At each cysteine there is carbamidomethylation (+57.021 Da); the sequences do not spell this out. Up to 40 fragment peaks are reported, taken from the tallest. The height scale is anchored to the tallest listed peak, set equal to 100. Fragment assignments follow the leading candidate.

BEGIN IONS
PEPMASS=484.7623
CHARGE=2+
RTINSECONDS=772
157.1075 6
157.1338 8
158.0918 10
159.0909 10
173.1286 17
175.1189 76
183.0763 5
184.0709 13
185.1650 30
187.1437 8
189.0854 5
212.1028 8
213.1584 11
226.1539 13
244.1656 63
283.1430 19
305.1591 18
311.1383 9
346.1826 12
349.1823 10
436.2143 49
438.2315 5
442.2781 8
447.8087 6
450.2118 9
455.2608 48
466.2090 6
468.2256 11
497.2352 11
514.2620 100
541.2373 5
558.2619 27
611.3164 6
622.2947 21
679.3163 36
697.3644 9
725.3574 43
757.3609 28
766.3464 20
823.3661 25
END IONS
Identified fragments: 244.1656 = y2 +PK; 455.2608 = y4 +PN; 514.2620 = b4; 611.3164 = b5 +P; 725.3574 = b6 +N; 226.1539 = y2-H2O; 438.2315 = y4-NH3; 497.2352 = b4-NH3; 697.3644 = a6
Top hit: RLEDPNPK
Reliability: fairly confident, 90%
Mods: none
Share of listed intensity explained: 36%
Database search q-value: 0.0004
Protein match: mitochondrial processing peptidase (LOC107795839, A0A1S4ABI5)
Protein positions: 67-74
Observed mass: 967.510 Da

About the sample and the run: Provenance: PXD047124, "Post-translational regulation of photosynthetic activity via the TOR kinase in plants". The analysed material came from Nicotiana benthamiana. Conditions of this sample: material: leaf; treatment: biotin labelling; time: 30 min; extract: streptavidin enrichment of biotinylated proteins. The proteins were cleaved with trypsin. MS/MS on Q Exactive, fragmentation by HCD.